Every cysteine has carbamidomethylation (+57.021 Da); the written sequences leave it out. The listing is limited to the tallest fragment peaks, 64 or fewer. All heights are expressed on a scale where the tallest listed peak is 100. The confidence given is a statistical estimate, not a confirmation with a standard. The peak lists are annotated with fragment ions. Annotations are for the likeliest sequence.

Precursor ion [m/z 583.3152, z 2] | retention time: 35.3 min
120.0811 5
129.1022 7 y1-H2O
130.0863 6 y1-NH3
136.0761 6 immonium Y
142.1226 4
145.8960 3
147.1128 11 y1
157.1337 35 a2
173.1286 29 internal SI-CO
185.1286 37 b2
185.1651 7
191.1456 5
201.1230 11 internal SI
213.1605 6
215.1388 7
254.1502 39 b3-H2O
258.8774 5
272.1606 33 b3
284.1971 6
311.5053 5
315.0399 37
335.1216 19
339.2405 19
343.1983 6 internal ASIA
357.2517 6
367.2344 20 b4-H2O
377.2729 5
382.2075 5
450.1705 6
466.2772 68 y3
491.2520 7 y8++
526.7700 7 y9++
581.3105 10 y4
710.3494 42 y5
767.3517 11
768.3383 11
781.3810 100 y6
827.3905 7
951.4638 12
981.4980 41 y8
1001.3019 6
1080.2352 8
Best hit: LASIAEDYRK 99%
Elemental formula: C51H84N14O17 | Precursor mass error: +1.7 ppm | Intensity explained: 71% | Protein: GTPase-activating protein and VPS9 domain-containing protein 1 (GAPVD1, Q14C86) | Protein positions: 1200-1209 | Residues whose order the peaks leave open: Y8-R9

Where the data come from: Organism: Homo sapiens. Frag. method: HCD.